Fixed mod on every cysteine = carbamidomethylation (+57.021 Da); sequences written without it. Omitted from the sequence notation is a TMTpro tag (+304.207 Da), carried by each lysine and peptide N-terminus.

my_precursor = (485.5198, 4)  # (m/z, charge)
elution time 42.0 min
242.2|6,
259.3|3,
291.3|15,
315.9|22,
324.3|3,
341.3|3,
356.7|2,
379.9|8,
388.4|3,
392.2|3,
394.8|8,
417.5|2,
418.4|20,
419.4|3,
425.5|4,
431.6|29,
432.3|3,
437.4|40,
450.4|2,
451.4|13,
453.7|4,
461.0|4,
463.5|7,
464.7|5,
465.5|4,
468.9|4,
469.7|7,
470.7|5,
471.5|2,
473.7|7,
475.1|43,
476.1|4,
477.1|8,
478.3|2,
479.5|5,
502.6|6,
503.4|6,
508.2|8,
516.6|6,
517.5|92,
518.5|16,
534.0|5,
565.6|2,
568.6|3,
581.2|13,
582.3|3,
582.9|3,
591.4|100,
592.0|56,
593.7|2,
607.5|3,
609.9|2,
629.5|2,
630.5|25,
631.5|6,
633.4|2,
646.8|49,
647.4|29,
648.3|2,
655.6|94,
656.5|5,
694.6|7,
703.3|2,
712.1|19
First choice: no confident match
Precursor neutral mass: 1938.050 Da

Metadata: The sample was obtained from Homo sapiens. Recorded for this sample: strain: Ramos; material: cells. The enzyme used for digestion was trypsin. Spectra were acquired by CID fragmentation. The fragment scans are low resolution (about ±0.5 m/z).